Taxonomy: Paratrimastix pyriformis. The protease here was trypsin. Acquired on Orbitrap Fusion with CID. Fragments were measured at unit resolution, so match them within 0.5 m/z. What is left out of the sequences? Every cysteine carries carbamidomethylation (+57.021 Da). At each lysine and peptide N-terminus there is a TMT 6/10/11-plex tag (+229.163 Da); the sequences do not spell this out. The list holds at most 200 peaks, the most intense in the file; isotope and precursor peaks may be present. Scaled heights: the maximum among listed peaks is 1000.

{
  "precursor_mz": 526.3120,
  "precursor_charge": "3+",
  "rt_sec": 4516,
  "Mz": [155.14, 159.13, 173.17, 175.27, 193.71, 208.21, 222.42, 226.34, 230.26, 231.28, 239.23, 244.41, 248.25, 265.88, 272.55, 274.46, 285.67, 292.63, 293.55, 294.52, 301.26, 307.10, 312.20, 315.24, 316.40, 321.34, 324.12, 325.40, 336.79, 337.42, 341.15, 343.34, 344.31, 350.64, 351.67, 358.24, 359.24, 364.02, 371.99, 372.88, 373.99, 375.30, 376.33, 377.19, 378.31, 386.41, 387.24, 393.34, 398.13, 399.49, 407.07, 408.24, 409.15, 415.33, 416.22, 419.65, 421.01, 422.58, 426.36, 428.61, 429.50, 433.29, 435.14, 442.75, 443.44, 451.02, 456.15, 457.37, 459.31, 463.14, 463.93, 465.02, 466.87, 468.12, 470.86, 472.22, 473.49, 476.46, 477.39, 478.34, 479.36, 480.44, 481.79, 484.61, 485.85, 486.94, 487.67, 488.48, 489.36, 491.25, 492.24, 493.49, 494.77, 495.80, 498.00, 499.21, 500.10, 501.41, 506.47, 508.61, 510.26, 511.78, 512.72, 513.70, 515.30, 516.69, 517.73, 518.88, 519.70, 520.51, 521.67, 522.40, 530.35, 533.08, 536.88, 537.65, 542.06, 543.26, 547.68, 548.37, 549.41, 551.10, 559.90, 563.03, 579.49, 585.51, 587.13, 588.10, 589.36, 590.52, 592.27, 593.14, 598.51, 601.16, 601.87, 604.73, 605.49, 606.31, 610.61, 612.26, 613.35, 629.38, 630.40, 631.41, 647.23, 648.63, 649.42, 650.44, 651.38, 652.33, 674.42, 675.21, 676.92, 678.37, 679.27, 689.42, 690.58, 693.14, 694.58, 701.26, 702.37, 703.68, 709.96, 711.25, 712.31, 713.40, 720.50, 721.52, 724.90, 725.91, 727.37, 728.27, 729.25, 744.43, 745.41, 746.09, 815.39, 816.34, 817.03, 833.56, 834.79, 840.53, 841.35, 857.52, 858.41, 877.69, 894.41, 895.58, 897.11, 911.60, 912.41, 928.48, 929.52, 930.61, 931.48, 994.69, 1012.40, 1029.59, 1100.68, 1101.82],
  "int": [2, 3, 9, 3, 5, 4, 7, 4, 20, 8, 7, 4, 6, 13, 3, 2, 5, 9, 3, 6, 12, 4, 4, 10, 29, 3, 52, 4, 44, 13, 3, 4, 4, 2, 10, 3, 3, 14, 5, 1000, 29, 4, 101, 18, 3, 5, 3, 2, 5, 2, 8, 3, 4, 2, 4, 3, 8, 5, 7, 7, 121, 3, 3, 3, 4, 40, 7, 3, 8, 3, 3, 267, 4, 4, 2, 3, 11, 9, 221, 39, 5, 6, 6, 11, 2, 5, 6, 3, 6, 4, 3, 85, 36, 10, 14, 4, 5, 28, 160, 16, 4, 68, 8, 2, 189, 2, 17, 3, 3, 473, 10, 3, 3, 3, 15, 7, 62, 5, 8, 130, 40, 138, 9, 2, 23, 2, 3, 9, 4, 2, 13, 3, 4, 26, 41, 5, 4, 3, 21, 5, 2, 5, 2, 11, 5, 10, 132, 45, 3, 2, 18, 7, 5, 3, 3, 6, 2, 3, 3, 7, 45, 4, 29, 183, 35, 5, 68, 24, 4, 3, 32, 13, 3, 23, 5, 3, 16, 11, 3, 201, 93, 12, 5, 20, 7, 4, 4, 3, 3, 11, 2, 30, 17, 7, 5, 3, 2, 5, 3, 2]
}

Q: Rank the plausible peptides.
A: RGWDIATATK, 0.99

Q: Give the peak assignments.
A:
* 376.33 = y1
* 477.39 = y2
* 548.37 = y3
* 649.42 = y4
* 720.50 = y5
* 833.56 = y6
* 744.43 = b4
* 372.88 = b4++
* 429.50 = b5++
* 928.48 = b6
* 465.02 = b6++
* 515.30 = b7++
* 551.10 = b8++
* 727.37 = b4-NH3
* 506.47 = b7-H2O++
* 520.51 = p-H2O+++
* 377.19 = y1 M+1
* 478.34 = y2 M+1
* 549.41 = y3 M+1
* 650.44 = y4 M+1
* 721.52 = y5 M+1
* 728.27 = b4-NH3 M+1
* 745.41 = b4 M+1
* 929.52 = b6 M+1

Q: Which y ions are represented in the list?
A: y1, y2, y3, y4, y5 and y6.

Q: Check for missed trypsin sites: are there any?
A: After R1; 1 in total.

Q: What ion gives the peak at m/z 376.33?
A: At m/z 376.33 the ion is y1, which denotes the last residue (K), charge 1+.

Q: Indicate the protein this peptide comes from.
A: Methionine synthase (PAPYR_5127, A0ABQ8UIL8), residues 180 to 189.